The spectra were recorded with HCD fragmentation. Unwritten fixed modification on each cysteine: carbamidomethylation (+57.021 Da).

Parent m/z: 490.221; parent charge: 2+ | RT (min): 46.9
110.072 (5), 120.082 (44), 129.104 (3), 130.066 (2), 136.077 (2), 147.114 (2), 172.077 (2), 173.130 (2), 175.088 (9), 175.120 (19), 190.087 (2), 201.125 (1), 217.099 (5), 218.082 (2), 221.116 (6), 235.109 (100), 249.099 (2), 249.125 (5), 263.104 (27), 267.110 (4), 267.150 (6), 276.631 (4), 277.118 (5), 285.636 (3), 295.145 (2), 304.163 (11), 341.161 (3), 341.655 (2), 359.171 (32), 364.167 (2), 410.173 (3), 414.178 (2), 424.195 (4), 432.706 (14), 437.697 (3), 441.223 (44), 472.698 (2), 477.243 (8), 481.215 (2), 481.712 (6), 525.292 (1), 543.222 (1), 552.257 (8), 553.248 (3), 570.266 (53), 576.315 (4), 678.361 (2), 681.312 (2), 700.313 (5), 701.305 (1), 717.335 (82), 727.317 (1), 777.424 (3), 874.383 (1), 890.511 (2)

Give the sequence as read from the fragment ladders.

For the precursor at m/z 490.221 in charge state 2+, the neutral mass is 978.427 Da.

The y ions, taken from the C-terminus, build up from water plus a proton (19.018):
y1 175.120: +156.102 = R
y2 304.163: +129.043 = E
y3 441.223: +137.060 = H
y4 570.266: +129.043 = E
y5 717.335: +147.069 = F
Delta (MH+ - last y): 262.10 = maybe D + F, or M + M; order not shown

Beginning at a proton (1.007), read the b ions from the N-terminus:
b2 263.104: +262.097 = maybe D + F, or M + M; order not shown
b3 410.173: +147.069 = F

Result: [262.097]FEHER, incomplete where a mass is shown.

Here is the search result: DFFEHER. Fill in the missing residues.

- DF: calculated 262.095, observed 262.097
The whole peptide comes to 978.420 Da, against 978.427 measured.

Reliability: 99%
Matched peaks: [(110.072, "imm(H)"), (120.082, "imm(F)"), (175.120, "y1"), (235.109, "a2"), (249.099, "int. EH-H2O"), (249.125, "int. FE-CO"), (263.104, "b2"), (267.110, "int. EH"), (267.150, "int. FF-CO"), (276.631, "y4-H2O++"), (277.118, "int. FE"), (285.636, "y4++"), (295.145, "int. FF"), (304.163, "y2"), (359.171, "y5++"), (410.173, "b3"), (414.178, "int. FEH"), (424.195, "y3-NH3"), (432.706, "y6++"), (441.223, "y3"), (481.215, "precursor-H2O++"), (543.222, "int. FEHE"), (552.257, "y4-H2O"), (570.266, "y4"), (700.313, "y5-NH3"), (717.335, "y5")]